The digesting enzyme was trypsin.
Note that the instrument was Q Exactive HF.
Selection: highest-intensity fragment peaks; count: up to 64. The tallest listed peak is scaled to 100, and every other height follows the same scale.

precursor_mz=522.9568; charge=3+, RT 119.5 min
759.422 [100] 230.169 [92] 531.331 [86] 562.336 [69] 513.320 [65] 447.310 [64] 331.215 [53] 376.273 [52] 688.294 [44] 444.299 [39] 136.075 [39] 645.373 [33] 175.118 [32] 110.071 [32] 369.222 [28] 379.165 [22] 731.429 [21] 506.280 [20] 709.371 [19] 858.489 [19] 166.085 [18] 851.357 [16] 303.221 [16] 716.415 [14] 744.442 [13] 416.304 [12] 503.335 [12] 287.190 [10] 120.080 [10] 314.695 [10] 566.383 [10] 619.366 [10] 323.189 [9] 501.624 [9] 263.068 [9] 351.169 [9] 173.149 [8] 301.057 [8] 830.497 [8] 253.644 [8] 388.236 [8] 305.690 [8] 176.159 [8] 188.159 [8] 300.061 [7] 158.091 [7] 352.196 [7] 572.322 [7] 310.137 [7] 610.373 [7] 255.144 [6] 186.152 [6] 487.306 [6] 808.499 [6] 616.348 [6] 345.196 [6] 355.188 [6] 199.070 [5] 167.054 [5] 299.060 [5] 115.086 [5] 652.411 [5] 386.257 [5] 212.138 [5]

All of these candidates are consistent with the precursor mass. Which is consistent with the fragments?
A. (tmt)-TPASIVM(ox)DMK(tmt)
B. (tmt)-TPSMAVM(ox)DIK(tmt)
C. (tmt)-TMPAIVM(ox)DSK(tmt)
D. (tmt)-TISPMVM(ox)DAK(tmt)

D, namely (tmt)-TISPMVM(ox)DAK(tmt). Matched b and y ions per candidate: 2 for A, 2 for B, 2 for C and 10 for D.

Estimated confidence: high, 99%
Ion assignments:
230.169: intact tag
263.068: int M(ox)D
303.221: a1
323.189: y4-64(2+)
331.215: b1
355.188: y4(2+)
376.273: y1
416.304: a2
444.299: b2
447.310: y2
501.624: parent-64(3+)
503.335: a3
513.320: b3-18
531.331: b3
562.336: y3
610.373: b4-18
645.373: y4-64
709.371: y4
731.429: a5
744.442: y5-64
759.422: b5
830.497: a6
858.489: b6
Probable second peptide in the scan: (tmt)-C(mmts)PPDYPIHPPR (3+), giving y1 175.118, y3 369.222, y4 506.280, y5 619.366, b4 688.294, y6 716.415, b5 851.357